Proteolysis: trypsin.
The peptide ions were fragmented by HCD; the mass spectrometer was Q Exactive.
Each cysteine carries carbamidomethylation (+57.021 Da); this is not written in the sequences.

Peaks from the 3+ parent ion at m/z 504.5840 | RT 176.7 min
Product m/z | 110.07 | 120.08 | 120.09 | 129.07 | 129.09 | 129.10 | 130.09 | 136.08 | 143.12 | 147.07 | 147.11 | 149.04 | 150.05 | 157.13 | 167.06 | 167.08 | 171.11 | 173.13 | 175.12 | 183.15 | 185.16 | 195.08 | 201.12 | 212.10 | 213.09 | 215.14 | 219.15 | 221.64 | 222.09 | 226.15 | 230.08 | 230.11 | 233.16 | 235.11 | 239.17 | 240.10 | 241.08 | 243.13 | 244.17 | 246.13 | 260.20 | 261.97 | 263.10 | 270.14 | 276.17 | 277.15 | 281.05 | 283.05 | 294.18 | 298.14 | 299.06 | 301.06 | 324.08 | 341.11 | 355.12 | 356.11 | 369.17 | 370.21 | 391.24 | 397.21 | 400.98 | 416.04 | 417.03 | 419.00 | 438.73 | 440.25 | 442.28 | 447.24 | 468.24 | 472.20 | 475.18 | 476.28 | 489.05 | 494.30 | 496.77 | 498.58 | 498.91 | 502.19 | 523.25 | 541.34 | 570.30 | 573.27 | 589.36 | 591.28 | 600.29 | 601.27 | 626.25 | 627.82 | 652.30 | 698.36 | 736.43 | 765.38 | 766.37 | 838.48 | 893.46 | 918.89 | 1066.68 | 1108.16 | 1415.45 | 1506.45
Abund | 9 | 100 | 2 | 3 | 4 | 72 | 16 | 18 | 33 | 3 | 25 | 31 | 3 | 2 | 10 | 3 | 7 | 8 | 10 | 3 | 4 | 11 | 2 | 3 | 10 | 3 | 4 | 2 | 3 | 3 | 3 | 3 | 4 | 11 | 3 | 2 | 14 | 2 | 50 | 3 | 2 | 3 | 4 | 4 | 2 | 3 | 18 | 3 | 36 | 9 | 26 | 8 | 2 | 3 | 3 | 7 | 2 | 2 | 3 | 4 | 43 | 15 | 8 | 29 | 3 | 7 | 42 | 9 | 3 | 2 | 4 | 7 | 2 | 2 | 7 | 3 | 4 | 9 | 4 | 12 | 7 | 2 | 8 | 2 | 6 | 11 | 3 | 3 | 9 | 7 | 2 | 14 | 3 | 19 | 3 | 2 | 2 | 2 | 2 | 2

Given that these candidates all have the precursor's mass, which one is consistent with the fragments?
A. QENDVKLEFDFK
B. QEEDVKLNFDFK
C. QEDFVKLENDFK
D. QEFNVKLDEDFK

Which one? C, QEDFVKLENDFK. Counting the matched b and y ions gives 3 for A, 3 for B, 10 for C and 4 for D.

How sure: 99%
Assigned peaks:
mz,ion
120.08,immonium F
129.10,y1-H2O
294.18,y2
147.11,y1
130.09,y1-NH3
241.08,b2-NH3
765.38,y6
601.27,b5-H2O
652.30,y5
447.24,y7 2+
502.19,b4-H2O
496.77,y8 2+
356.11,b3-NH3
570.30,y9 2+
523.25,y4
498.91,parent-NH3 3+
355.12,b3-H2O
230.11,a2
277.15,y2-NH3
498.58,parent-H2O 3+
893.46,y7
627.82,y10 2+
438.73,y7-NH3 2+
276.17,y2-H2O
240.10,b2-H2O
472.20,internal-LEND